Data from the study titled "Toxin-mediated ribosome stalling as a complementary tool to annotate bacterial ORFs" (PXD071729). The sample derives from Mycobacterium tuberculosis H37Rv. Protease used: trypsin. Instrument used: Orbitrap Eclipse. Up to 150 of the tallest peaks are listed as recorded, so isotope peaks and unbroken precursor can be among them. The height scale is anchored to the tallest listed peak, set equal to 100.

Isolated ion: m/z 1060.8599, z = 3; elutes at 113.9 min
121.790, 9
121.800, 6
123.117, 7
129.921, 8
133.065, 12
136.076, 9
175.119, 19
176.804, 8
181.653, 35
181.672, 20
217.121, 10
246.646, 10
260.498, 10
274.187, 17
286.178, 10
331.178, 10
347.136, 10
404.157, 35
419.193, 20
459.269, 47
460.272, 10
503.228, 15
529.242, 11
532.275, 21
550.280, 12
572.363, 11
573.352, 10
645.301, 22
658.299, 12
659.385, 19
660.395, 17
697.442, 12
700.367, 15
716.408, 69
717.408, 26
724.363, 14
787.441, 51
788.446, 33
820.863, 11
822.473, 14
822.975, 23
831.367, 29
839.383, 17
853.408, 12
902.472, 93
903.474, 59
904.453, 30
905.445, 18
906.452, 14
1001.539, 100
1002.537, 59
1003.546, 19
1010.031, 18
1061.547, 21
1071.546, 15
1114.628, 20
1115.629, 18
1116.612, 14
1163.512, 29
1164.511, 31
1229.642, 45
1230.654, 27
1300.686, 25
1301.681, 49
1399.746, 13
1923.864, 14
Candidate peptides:
1. GW(+31.99)QVAAGEFGQPGTYLSVADIVDAGSLGQVR, 0.85
PTMs: dioxidation on W2
Formula: C140H214N38O47
Calculated mass: 3179.5524 Da
Precursor mass error: +1.7 ppm
Share of listed intensity explained: 65%
Bond coverage: 17 of 30
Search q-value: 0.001
Residues the ladder does not order: G1-Q3, G7-E8, F9-Q11, P12-S17, S26-L27, G28-Q29
Interpreted peaks: 136.076 -> immonium Y, 175.119 -> y1, 274.187 -> y2, 347.136 -> internal W(+31.99)Q, 404.157 -> b3, 419.193 -> internal PGTY, 459.269 -> y4, 460.272 -> y4 13C, 503.228 -> b4, 532.275 -> internal PGTYL, 645.301 -> b6, 659.385 -> y6, 716.408 -> y7, 717.408 -> y7 13C, 787.441 -> y8, 788.446 -> y8 13C, 831.367 -> b8, 902.472 -> y9, 903.474 -> y9 13C, 1001.539 -> y10, 1002.537 -> y10 13C, 1003.546 -> y10 13C2, 1114.628 -> y11, 1115.629 -> y11 13C, 1163.512 -> b11, 1164.511 -> b11 13C, 1229.642 -> y12, 1230.654 -> y12 13C, 1300.686 -> y13, 1399.746 -> y14